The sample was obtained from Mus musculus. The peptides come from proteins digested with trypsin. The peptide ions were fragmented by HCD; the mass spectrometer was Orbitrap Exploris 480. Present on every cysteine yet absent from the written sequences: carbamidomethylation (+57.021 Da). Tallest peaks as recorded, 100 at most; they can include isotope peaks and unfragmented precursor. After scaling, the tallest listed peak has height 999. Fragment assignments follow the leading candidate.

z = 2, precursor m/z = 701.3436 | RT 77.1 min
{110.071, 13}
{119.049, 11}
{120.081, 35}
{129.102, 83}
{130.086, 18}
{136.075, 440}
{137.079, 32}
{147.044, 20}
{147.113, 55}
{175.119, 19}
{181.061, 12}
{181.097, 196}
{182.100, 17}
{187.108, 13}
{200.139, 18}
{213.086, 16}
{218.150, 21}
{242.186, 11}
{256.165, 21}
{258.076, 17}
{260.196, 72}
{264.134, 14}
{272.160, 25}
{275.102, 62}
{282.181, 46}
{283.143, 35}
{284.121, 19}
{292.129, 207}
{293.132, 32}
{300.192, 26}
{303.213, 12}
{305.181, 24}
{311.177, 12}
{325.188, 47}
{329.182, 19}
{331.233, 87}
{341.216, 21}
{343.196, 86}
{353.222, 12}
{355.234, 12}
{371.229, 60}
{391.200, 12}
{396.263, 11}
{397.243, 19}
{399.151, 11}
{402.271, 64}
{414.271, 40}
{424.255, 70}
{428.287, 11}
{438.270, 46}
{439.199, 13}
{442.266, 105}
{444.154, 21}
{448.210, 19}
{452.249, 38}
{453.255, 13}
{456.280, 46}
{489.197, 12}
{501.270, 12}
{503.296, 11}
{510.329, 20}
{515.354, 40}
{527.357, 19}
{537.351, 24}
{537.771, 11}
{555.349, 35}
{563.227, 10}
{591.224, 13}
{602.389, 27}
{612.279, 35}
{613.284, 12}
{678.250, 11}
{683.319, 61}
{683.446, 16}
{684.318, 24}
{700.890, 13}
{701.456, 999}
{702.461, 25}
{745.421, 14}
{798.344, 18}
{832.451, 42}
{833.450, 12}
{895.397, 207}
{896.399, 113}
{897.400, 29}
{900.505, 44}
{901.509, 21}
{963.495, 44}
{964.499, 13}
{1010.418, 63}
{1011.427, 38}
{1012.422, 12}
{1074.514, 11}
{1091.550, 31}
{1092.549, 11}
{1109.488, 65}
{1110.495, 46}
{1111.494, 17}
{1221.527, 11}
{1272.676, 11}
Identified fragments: 175.119 y1+; 303.213 y2+; 503.296 y4+; 745.421 y6+; 832.451 y7+; 963.495 y8+; 1091.550 y9+; 439.199 b3+; 1074.514 y9-NH3+; 537.771 y9-NH3++; 283.143 a2+; 329.182 AEK internal; 120.081 immonium F; 136.075 immonium Y; 137.079 immonium Y 13C; 833.450 y7+ 13C; 964.499 y8+ 13C; 1092.549 y9+ 13C
Top candidate: YFQMSLEAEKR, confident
Modifications: none | Formula: C62H96N16O19S | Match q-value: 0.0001 | Protein: Laminin subunit beta-1 (Lamb1, P02469) | Position in protein: 1324-1334 | Measured neutral mass: 1400.673 Da | Stretches of unproven order: Y1-F2, L6-E7, A8-E9
Further peaks fit a co-eluting peptide: YQVDPDACFSAK, 2+, precursor 700.81. Ions: 147.113 y1+; 218.150 y2+; 292.129 b2+; 305.181 y3+; 391.200 b3+; 452.249 y4+; 612.279 y5+; 683.319 y6+; 798.344 y7+; 895.397 y8+; 1109.488 y10+